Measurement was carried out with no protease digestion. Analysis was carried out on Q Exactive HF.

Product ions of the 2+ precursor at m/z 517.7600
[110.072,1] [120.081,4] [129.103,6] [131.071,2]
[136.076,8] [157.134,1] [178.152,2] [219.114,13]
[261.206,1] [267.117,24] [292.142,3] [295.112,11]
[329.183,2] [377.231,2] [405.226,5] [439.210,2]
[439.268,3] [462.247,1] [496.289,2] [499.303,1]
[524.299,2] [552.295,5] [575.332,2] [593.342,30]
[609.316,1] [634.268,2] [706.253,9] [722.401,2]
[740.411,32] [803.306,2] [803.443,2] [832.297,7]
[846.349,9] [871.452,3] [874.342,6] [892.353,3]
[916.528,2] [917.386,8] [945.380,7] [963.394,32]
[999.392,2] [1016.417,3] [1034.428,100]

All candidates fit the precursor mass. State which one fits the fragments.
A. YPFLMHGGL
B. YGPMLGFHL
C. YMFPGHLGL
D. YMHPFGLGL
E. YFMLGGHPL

YMFPGHLGL (C). Ion matches (b and y): 1 for A, 1 for B, 6 for C, 3 for D and 2 for E.

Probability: 0.99
Fragment assignments:
  110.07 imm. H
  120.08 imm. F
  136.08 imm. Y
  267.12 a2
  292.14 internal-PGH
  295.11 b2
  405.23 internal-PGHL
  439.21 internal-FPGH
  439.27 y4
  462.25 internal-PGHLG
  496.29 y5
  593.34 y6
  740.41 y7
  871.45 y8